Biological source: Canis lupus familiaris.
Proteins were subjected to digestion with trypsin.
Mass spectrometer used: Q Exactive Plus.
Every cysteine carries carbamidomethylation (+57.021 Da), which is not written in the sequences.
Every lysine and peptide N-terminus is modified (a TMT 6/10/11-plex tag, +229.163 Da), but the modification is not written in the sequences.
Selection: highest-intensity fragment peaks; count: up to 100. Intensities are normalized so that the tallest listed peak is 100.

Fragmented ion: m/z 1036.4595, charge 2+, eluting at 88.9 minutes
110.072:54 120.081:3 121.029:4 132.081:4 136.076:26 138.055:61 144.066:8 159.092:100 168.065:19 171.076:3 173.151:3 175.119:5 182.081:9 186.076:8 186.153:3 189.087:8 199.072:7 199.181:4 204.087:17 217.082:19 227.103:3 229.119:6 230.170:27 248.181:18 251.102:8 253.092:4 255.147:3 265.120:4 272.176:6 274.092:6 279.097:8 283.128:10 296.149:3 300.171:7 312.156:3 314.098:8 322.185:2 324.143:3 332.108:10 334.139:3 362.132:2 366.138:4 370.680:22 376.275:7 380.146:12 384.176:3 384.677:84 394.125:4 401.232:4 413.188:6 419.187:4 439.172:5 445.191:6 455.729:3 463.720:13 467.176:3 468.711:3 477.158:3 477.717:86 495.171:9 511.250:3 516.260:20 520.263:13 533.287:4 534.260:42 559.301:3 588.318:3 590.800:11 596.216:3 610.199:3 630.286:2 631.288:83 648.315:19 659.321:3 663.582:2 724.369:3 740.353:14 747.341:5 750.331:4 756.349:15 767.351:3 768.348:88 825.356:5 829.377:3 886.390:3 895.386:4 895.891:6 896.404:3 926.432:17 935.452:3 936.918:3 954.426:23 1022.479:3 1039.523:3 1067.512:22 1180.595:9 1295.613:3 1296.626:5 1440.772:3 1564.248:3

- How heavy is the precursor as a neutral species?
  2070.904 Da. Working: subtract the proton mass 1.00728 from the m/z, then multiply by 2.

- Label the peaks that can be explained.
  182.081 -> y1 +Y | 283.128 -> y2 +T | 401.232 -> b2 +GN | 516.260 -> b3 +D | 631.288 -> b4 +D | 768.348 -> b5 +H | 954.426 -> b6 +W | 1067.512 -> b7 +I | 534.260 -> b7 2+ | 1180.595 -> b8 +I | 590.800 -> b8 2+ | 1295.613 -> b9 +D | 648.315 -> b9 2+ | 756.349 -> b11 2+ +TD | 895.386 -> b13 2+ +YD | 265.120 -> y2-H2O | 380.146 -> y3-H2O | 750.331 -> b5-H2O | 747.341 -> b11-H2O 2+ | 829.377 -> b12-NH3 2+ | 886.390 -> b13-H2O 2+ | 936.918 -> b14-H2O 2+ | 740.353 -> a5 | 926.432 -> a6 | 189.087 -> DT-CO internal | 199.072 -> DT-H2O internal | 217.082 -> DT internal | 229.119 -> ID internal | 251.102 -> DY-CO internal | 253.092 -> DH internal | 272.176 -> WI-CO internal | 279.097 -> DY internal | 296.149 -> HW-CO internal | 300.171 -> WI internal | 314.098 -> DTD-H2O internal | 324.143 -> HW internal | 332.108 -> DTD internal | 394.125 -> DYD internal | 439.172 -> DHW internal | 445.191 -> IDTD internal | 495.171 -> DTDY internal | 110.072 -> imm. H | 136.076 -> imm. Y | 159.092 -> imm. W | 230.170 -> cleaved tag | 895.891 -> b13 2+ isotope | 1296.626 -> b9 isotope

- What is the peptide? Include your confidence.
  GNDDHWIIDTDYDTY
Est. probability: 99%

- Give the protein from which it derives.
  Plasma retinol-binding protein (A0A8C0N622), residues 278 to 292 (other genes whose proteins hold it: 3).

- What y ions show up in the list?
  y1 and y2.

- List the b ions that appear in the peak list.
  b2, b3, b4, b5, b6, b7, b8, b9, b11 and b13.